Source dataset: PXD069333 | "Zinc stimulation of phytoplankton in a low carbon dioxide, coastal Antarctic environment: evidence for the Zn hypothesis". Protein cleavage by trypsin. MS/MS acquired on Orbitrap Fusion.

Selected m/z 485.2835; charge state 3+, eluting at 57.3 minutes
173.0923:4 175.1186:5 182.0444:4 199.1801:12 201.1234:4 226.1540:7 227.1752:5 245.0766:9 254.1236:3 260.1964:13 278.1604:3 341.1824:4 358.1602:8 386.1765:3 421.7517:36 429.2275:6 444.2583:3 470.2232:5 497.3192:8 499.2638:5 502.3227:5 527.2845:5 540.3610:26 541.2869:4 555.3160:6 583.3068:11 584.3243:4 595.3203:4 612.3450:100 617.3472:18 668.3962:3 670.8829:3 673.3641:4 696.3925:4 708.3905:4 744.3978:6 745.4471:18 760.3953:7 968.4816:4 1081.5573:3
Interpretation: ILNRDPKDEILK - almost certain, 99%
PTMs: none
Formula: C64H112N18O20
Precursor error: -0.9 ppm
Share of listed intensity explained: 74%
Bonds covered: 9 of 11
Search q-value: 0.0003
Observed mass: 1452.829 Da
Assigned peaks:
ion	m/z
b_5	612.3450
y_7++	421.7517
y_5	617.3472
y_6	745.4471
y_2	260.1964
a_2	199.1801
PKDEI internal	583.3068
DE internal	245.0766
DEI internal	358.1602
b_4	497.3192
PK internal	226.1540
b_2	227.1752
PKDE internal	470.2232
LNRD internal	499.2638
y_4	502.3227
PKDEIL internal	696.3925
b_5-NH3	595.3203
DPK internal	341.1824
b_9++	541.2869
b_9	1081.5573
y_11++	670.8829
NRD internal	386.1765